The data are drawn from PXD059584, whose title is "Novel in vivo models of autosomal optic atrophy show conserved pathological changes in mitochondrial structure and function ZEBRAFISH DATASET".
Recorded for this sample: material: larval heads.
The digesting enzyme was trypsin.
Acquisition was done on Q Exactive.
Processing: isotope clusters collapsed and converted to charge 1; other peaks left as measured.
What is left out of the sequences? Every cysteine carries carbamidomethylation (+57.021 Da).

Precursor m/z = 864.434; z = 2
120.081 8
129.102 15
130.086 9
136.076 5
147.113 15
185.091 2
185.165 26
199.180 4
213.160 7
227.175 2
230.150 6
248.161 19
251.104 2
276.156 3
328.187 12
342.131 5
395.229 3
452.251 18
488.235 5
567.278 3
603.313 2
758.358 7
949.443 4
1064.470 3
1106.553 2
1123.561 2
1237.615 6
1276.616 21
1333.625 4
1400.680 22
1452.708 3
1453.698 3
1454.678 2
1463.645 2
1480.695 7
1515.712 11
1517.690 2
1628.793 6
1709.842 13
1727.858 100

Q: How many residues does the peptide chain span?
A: 15 residues long.

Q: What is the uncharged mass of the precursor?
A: By the relation M = (m/z − 1.00728) × 2, M is 1726.853 Da.

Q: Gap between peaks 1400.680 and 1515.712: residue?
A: For a gap of 115.032, the match is aspartate (D), with residue mass 115.027.

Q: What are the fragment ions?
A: Imm-F at 120.08 | y1-H2O at 129.10 | y1-NH3 at 130.09 | Imm-Y at 136.08 | y1 at 147.11 | a2 at 185.17 | b2 at 213.16 | y2-H2O at 230.15 | y2 at 248.16 | b3 at 328.19 | y3 at 395.23 | y4 at 452.25 | y5 at 567.28 | y13²⁺ at 758.36 | y10-NH3 at 1106.55 | y11 at 1237.62 | b11 at 1276.62 | y12 at 1400.68 | a13 at 1452.71 | a13 iso1 at 1453.70 | b13 at 1480.70 | y13 at 1515.71 | y14 at 1628.79 | prec at 1727.86

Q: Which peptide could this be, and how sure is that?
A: VIDYNGERTLDGFTK 99%